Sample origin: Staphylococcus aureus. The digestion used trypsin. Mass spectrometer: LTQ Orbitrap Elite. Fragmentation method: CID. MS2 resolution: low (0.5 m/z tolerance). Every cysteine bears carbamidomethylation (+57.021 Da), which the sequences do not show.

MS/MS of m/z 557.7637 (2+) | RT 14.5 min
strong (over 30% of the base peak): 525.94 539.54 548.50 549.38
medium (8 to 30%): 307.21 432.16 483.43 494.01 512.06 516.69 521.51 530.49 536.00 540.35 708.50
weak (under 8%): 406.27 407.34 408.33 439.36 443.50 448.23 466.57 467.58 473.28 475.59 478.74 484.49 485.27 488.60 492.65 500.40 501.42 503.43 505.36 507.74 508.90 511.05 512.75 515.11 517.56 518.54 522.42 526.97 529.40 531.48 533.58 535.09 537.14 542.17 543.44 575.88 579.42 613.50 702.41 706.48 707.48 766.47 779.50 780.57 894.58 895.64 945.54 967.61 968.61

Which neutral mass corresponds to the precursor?
Neutral mass = 2 × (m/z − 1.00728) = 1113.513 Da.

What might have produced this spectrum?
M[Oxidation]STAEFREK
Estimated confidence: high, 99%

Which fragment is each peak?
y3 432.16, y5 708.50, b5 536.00, precursor-H2O^2 548.50, b5 iso1 537.14